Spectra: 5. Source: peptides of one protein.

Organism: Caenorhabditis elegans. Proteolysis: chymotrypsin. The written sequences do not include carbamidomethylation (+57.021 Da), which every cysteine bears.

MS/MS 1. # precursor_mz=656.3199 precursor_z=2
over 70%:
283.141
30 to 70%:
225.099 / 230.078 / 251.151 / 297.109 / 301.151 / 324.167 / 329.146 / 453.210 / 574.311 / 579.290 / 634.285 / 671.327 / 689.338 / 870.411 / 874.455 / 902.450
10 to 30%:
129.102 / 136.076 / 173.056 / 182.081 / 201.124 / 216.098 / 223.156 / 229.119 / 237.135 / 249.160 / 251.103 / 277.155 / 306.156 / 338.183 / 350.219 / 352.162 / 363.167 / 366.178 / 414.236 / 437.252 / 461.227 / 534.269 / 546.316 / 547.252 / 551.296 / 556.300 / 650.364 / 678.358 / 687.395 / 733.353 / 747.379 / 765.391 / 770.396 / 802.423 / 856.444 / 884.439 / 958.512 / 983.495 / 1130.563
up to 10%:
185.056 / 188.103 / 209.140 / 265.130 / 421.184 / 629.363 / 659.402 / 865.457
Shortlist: {"GDGVIHVSHIDY": "99%"}
Fragment assignments: immonium Y at 136.076, b2+ at 173.056, y1+ at 182.081, b3+ at 230.078, y2+ at 297.109, a4+ at 301.151, HVS-H2O internal at 306.156, HVS internal at 324.167, b4+ at 329.146, SHI internal at 338.183, VIH internal at 350.219, HID internal at 366.178, IHVS internal at 437.252, SHID internal at 453.210, HVSH internal at 461.227, y4+ at 547.252, a6+ at 551.296, b6+ at 579.290, y5+ at 634.285, a7+ at 650.364, b7+ at 678.358, y6+ at 733.353, b8-H2O+ at 747.379, b8+ at 765.391, y7+ at 870.411, a9+ at 874.455, b9-H2O+ at 884.439, b9+ at 902.450, y8+ at 983.495, b11+ at 1130.563

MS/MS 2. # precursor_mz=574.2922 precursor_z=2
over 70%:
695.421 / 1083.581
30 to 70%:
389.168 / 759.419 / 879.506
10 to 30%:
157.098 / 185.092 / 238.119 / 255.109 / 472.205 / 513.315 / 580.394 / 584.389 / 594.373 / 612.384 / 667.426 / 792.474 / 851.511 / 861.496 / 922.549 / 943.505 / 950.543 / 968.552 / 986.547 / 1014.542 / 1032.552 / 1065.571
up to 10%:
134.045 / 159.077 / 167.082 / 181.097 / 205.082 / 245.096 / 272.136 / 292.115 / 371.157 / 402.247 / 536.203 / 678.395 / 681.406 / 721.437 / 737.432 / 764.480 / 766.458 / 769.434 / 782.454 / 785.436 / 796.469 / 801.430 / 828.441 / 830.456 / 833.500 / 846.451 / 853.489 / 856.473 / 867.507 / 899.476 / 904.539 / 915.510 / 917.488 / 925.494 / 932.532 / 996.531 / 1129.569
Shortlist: {"DRLKVM[+15.9949]PSAD": "99%"}
Fragment assignments: y1+ at 134.045, y2+ at 205.082, b2-NH3+ at 255.109, b2+ at 272.136, y3+ at 292.115, y4-H2O+ at 371.157, y4+ at 389.168, y5-CH4SO+ at 472.205, b4+ at 513.315, y5+ at 536.203, a5+ at 584.389, b5-H2O+ at 594.373, b5+ at 612.384, b6-CH4SO+ at 695.421, b6+ at 759.419, b7-CH4SO+ at 792.474, b7+ at 856.473, b8-CH4SO+ at 879.506, a8+ at 915.510, b8-H2O+ at 925.494, b8+ at 943.505, b9-CH4SO+ at 950.543, y9-CH4SO+ at 968.552, a9+ at 986.547, b9-H2O+ at 996.531, b9+ at 1014.542, y9+ at 1032.552

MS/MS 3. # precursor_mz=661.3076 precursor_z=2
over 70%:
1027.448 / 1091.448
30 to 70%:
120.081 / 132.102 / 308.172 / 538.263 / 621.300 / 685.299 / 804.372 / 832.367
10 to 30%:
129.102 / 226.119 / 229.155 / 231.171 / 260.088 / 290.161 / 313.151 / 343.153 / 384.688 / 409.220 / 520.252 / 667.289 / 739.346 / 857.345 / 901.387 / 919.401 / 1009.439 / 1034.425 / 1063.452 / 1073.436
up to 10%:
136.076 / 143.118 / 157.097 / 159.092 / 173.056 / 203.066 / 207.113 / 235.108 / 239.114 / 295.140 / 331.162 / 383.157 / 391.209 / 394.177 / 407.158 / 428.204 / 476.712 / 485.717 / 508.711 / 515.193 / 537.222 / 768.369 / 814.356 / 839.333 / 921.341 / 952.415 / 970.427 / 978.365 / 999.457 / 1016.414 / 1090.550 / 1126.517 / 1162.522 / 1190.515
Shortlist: {"GIHTEM[+15.9949]FSDGVL": "99%"}
Fragment assignments: immonium F at 120.081, GV-CO internal at 129.102, y1+ at 132.102, a2+ at 143.118, GV internal at 157.097, DG internal at 173.056, SD internal at 203.066, FS-CO internal at 207.113, y2+ at 231.171, FS internal at 235.108, HT internal at 239.114, SDG internal at 260.088, b3-H2O+ at 290.161, b3+ at 308.172, b6++ at 343.153, b4-H2O+ at 391.209, FSDG internal at 407.158, b4+ at 409.220, b9-H2O++ at 508.711, HTEM[+15.9949] internal at 515.193, b5-H2O+ at 520.252, b10-H2O++ at 537.222, b5+ at 538.263, b6-CH4SO+ at 621.300, b6-H2O+ at 667.289, b6+ at 685.299, b7-CH4SO+ at 768.369, a7+ at 804.372, b7-H2O+ at 814.356, b7+ at 832.367, b8-H2O+ at 901.387, b8+ at 919.401, b9-CH4SO+ at 970.427, b9-H2O+ at 1016.414, b10-CH4SO+ at 1027.448, b9+ at 1034.425, a10+ at 1063.452, b10-H2O+ at 1073.436, b10+ at 1091.448, b11-CH4SO+ at 1126.517, a11+ at 1162.522, b11+ at 1190.515

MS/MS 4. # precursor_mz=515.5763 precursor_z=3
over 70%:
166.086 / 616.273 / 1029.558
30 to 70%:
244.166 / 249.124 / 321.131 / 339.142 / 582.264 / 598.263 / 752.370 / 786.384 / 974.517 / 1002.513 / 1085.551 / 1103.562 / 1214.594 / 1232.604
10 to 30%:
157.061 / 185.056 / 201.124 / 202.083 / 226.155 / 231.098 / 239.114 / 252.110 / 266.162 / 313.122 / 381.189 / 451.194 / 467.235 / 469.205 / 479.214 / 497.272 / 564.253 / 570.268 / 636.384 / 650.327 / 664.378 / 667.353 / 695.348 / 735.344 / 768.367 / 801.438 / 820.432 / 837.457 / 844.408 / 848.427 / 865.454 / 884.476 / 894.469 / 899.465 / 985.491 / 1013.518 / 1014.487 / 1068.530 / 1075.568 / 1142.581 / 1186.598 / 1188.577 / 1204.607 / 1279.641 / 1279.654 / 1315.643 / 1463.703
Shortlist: {"SNHKDLGIHTEM[+15.9949]F": "99%"}
Fragment assignments: y1+ at 166.086, b2-NH3+ at 185.056, b2+ at 202.083, TE internal at 231.098, HT internal at 239.114, y2-CH4SO+ at 249.124, NH internal at 252.110, HK internal at 266.162, y2+ at 313.122, b3-H2O+ at 321.131, b3+ at 339.142, HKD internal at 381.189, b4+ at 467.235, y4-CH4SO+ at 479.214, b5-H2O+ at 564.253, b5+ at 582.264, y5-CH4SO+ at 616.273, a6+ at 667.353, b6+ at 695.348, b7-NH3+ at 735.344, b7+ at 752.370, y7-CH4SO+ at 786.384, a8+ at 837.457, b8-NH3+ at 848.427, b8+ at 865.454, y8-CH4SO+ at 899.465, a9+ at 974.517, b9-NH3+ at 985.491, b9+ at 1002.513, y9-CH4SO+ at 1014.487, a10+ at 1075.568, b10-H2O+ at 1085.551, b10+ at 1103.562, y10-CH4SO+ at 1142.581, y10-H2O+ at 1188.577, a11+ at 1204.607, b11-H2O+ at 1214.594, b11+ at 1232.604, y11-CH4SO+ at 1279.641, b12-CH4SO+ at 1315.643

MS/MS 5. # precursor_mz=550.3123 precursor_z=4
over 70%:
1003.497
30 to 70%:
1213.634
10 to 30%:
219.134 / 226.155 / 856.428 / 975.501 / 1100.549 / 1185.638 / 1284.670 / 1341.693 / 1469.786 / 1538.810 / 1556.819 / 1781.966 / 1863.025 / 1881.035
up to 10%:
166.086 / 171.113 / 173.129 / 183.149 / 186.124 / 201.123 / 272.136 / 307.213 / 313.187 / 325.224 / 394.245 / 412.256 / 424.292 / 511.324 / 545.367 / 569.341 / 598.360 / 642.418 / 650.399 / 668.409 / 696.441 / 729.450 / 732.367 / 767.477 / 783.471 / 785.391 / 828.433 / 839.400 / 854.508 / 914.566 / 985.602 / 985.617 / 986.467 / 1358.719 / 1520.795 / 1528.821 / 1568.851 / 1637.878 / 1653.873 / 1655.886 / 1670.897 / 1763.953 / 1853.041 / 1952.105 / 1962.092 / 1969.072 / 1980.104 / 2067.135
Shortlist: {"RDEREVAFPIAGKSPKVVSL": "99%"}
Fragment assignments: VA internal at 171.113, GK internal at 186.124, y2-H2O+ at 201.123, y2+ at 219.134, PK internal at 226.155, b2+ at 272.136, KSP internal at 313.187, PKV internal at 325.224, SPKV internal at 412.256, PKVV internal at 424.292, PKVVS internal at 511.324, y5+ at 545.367, y6+ at 642.418, y7+ at 729.450, b6+ at 785.391, a7+ at 828.433, b7-NH3+ at 839.400, b7+ at 856.428, y9+ at 914.566, a8+ at 975.501, y10+ at 985.602, b8-NH3+ at 986.467, b8+ at 1003.497, b9+ at 1100.549, a10+ at 1185.638, b10+ at 1213.634, b11+ at 1284.670, b12+ at 1341.693, b13+ at 1469.786, a14+ at 1528.821, b14-H2O+ at 1538.810, b14+ at 1556.819, b15+ at 1653.873, b16-H2O+ at 1763.953, b16+ at 1781.966, a17+ at 1853.041, b17-H2O+ at 1863.025, b17+ at 1881.035, a18+ at 1952.105, b18-H2O+ at 1962.092, b18+ at 1980.104, b19+ at 2067.135

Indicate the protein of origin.
Acetyl-CoA hydrolase (acer-1, Q18599).

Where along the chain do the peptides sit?
RDEREVAFPIAGKSPKVVSL (24-43), GDGVIHVSHIDY (195-206), SNHKDLGIHTEMF (262-274), GIHTEMFSDGVL (268-279), DRLKVMPSAD (462-471).

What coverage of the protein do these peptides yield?
Coverage: 60 of 471 residues, 13%.